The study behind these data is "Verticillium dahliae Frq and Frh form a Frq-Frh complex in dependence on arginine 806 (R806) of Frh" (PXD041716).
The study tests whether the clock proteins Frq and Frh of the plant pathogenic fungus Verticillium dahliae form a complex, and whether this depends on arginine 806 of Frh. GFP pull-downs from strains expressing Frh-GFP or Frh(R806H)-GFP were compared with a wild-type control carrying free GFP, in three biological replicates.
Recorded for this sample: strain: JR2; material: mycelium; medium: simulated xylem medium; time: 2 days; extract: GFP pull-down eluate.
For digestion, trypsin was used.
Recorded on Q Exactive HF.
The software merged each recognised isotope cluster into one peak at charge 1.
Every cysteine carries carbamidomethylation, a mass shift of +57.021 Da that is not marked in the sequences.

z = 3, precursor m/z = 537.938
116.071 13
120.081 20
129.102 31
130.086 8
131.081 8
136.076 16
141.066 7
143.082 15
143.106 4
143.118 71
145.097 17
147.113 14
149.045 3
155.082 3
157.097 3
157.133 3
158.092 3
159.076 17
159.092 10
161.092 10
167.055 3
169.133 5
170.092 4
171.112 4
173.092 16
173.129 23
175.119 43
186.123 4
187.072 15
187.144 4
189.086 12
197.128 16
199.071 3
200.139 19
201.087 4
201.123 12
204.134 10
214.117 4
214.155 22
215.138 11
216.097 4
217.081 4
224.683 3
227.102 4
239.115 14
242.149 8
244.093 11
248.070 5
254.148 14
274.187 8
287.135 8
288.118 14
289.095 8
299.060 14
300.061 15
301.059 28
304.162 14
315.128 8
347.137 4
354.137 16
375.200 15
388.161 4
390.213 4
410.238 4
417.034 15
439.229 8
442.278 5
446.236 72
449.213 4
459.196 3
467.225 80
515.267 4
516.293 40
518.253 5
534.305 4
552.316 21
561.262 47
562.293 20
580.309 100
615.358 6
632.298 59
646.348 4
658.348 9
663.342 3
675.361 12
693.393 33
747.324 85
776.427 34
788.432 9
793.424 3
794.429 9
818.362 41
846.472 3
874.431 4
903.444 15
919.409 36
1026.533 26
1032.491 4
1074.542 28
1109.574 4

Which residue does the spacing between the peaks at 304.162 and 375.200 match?
They sit 71.038 apart, and that matches alanine (A) (residue mass 71.037).

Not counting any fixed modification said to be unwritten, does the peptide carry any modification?
The answer is no.

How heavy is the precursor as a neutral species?
By the relation M = (m/z − 1.00728) × 3, M is 1610.792 Da.

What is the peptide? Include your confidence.
  HTDLILTADADAAER (99%)

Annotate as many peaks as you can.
{"internal AA": 143.082, "internal TA-CO": 145.097, "internal TA-H2O": 155.082, "y1-NH3": 158.092, "internal AD-CO": 159.076, "internal TA": 173.092, "y1": 175.119, "internal AD": 187.072, "internal LT-CO": 187.144, "internal TD-CO": 189.086, "internal LT-H2O": 197.128, "internal TD-H2O": 199.071, "internal AE": 201.087, "internal LT": 215.138, "internal TD": 217.081, "b2": 239.115, "y2-NH3": 287.135, "internal TAD": 288.118, "y2": 304.162, "b3": 354.137, "y3": 375.200, "a4": 439.229, "y4": 446.236, "b4-H2O": 449.213, "b4": 467.225, "a5": 552.316, "y5": 561.262, "b5-H2O": 562.293, "b5": 580.309, "y6": 632.298, "b6": 693.393, "y7": 747.324, "b7-H2O": 776.427, "b7": 794.429, "y8": 818.362, "y9": 919.409, "y10": 1032.491}

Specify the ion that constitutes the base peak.
The ion observed at m/z 580.309 is b5. It represents the first 5 residues (HTDLI), charge 1+.

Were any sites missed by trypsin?
None present.

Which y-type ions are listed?
y1, y2, y3, y4, y5, y6, y7, y8, y9 and y10.